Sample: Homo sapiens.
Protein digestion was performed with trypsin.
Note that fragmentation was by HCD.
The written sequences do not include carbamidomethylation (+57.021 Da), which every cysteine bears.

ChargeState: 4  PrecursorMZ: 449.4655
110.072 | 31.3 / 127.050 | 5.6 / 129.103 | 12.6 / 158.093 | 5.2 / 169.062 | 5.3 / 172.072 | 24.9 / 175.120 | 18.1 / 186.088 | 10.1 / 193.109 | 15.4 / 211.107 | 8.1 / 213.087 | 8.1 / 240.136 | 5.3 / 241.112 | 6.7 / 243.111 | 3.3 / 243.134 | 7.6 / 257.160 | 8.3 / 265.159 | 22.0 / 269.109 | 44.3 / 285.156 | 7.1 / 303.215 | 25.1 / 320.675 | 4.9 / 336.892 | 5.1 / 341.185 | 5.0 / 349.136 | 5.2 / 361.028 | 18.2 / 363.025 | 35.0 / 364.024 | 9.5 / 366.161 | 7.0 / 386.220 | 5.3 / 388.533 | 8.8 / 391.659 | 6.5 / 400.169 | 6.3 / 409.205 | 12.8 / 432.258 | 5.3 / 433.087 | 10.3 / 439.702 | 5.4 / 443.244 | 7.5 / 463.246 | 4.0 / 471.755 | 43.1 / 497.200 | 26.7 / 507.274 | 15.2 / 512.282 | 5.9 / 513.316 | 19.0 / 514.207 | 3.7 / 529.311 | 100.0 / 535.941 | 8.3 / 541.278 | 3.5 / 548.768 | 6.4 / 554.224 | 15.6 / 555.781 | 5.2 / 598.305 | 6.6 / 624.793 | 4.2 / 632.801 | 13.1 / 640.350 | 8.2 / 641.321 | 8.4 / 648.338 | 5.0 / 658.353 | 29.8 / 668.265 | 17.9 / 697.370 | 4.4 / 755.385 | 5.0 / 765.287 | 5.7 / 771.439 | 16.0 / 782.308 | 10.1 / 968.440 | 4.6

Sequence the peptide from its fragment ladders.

The precursor ion at m/z 449.4655 carries charge 4+, so its neutral mass is 1793.833 Da.

y ladder (C-terminus first), start = water + proton (19.018):
y1 175.120: +156.102 = R
y2 303.215: +128.095 = K
y3 432.258: +129.043 = E
y4 529.311: +97.053 = P
y5 658.353: +129.042 = E
y6 771.439: +113.086 = L/I
MH+ - last y ion: 1023.40 = an unread stretch

For the b series, read from the N-terminus and start from a proton (1.007):
b2 269.109: +268.102 = a gap that fits H + M (order open)
b3 366.161: +97.052 = P
b4 497.200: +131.039 = M
b5 554.224: +57.024 = G
b6 668.265: +114.041 = N
b7 782.308: +114.043 = N

Given the precursor mass, the b ion at 782.308 and the y ion at 771.439 break bonds that are 242.10 apart: a gap that fits N + Q (order open)

Partial sequence: [gap 268.102]PMGNN[gap 242.10]LEPEKR. L is written for L/I.

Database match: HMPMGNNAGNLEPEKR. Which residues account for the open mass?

268.102 = HM (calculated 268.099)
242.10 = AGN (calculated 242.102)
The whole peptide comes to 1793.830 Da, against 1793.833 measured.

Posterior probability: 99%
Fragment assignments:
529.311,y4+
269.109,b2+
471.755,y8++
110.072,imm H
658.353,y5+
497.200,b4+
303.215,y2+
172.072,int. GN
265.159,y4++
175.120,y1+
668.265,b6+
771.439,y6+
554.224,b5+
507.274,y9++
186.088,int. NA
782.308,b7+
641.321,y5-NH3+
243.134,int. LE
443.244,y7++
285.156,int. GNL
366.161,b3+
241.112,a2+
391.659,b7++
400.169,int. PMGN
512.282,y4-NH3+
765.287,b7-NH3+
432.258,y3+
386.220,y6++
555.781,y10-NH3++
158.093,y1-NH3+
320.675,y5-H2O++
463.246,y8-NH3++
514.207,int. PMGNN
243.111,int. NAG